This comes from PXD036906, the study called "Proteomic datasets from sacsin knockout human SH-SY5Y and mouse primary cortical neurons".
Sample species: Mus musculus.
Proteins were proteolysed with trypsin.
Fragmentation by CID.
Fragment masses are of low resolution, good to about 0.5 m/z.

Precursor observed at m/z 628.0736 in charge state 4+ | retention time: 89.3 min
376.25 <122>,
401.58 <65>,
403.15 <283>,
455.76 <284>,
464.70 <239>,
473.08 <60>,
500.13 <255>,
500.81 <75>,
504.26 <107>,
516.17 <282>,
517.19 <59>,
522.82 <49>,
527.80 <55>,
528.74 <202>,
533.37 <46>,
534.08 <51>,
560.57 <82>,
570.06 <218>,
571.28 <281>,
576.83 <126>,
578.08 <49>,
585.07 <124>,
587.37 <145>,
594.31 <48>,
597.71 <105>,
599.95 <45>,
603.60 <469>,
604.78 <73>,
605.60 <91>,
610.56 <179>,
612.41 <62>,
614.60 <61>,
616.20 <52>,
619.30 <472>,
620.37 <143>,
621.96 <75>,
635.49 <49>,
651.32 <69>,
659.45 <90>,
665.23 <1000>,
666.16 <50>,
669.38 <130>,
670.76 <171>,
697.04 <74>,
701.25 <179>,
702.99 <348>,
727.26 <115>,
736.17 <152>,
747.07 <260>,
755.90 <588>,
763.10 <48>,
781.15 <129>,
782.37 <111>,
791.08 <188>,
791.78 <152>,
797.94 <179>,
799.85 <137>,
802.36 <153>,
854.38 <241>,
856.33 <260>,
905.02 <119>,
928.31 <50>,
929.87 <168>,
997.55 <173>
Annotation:
mz,ion
403.15,y3
516.17,y4
587.37,y5
701.25,y6
802.36,y7
670.76,y11 2+
727.26,y12 2+
755.90,y13 2+
781.15,b5
928.31,b6
665.23,b10 2+
797.94,b12 2+
854.38,b13 2+
905.02,b14 2+
997.55,b16 2+
517.19,y4 13C
Candidates:
  [TMT6plex]-YATDTFAGLC[Carbamidomethyl]HQLTNALVER: near certain
Modifications: a TMT 6/10/11-plex tag on the N-terminus and carbamidomethylation on C10
Precursor error: +0.8 ppm
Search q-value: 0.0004
Measured neutral mass: 2508.265 Da